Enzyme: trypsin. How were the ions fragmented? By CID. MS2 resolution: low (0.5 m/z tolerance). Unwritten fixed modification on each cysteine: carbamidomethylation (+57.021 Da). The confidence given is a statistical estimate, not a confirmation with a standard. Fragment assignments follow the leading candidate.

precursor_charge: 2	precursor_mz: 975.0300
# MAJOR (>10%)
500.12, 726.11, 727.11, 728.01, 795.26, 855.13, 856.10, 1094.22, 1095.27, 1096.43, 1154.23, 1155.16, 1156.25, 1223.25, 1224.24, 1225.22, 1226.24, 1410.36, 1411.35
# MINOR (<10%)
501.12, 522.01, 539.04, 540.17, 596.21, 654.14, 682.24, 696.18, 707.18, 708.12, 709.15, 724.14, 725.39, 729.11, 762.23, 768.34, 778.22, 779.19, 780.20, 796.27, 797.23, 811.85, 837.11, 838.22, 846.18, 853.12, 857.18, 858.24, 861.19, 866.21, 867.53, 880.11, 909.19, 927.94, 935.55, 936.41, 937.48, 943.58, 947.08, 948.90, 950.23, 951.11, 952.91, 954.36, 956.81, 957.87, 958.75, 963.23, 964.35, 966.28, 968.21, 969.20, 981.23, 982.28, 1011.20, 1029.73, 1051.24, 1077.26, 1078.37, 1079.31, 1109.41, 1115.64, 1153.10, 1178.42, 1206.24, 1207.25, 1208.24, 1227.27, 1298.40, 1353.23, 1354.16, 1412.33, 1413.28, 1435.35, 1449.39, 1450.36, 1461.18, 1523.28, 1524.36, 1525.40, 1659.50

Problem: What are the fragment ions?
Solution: 500.12 -> y4+, 726.11 -> y6+, 855.13 -> y7+, 968.21 -> y8+, 1154.23 -> y9+, 1410.36 -> y13+, 539.04 -> b5+, 596.21 -> b6+, 724.14 -> b8+, 795.26 -> b9+, 981.23 -> b10+, 1094.22 -> b11+, 1223.25 -> b12+, 1449.39 -> b14+, 1659.50 -> b16+, 709.15 -> y6-NH3+, 837.11 -> y7-H2O+, 950.23 -> y8-H2O+, 522.01 -> b5-NH3+, 707.18 -> b8-NH3+, 778.22 -> b9-NH3+, 963.23 -> b10-H2O+, 1077.26 -> b11-NH3+, 696.18 -> a8+, 501.12 -> y4+ M+1, 727.11 -> y6+ M+1, 779.19 -> b9-NH3+ M+1, 796.27 -> b9+ M+1, 856.10 -> y7+ M+1, 969.20 -> y8+ M+1, 982.28 -> b10+ M+1, 1078.37 -> b11-NH3+ M+1, 1095.27 -> b11+ M+1, 1155.16 -> y9+ M+1, 1224.24 -> b12+ M+1, 1411.35 -> y13+ M+1, 1450.36 -> b14+ M+1

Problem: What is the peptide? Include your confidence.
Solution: LNVVLGGAAWLEPEPIDR
Match probability: 99%
Alternative assignments: none found

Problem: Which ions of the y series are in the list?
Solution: y4, y6, y7, y8, y9 and y13.

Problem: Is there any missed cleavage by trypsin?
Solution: It has none.

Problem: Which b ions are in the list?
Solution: b5, b6, b8, b9, b10, b11, b12, b14 and b16.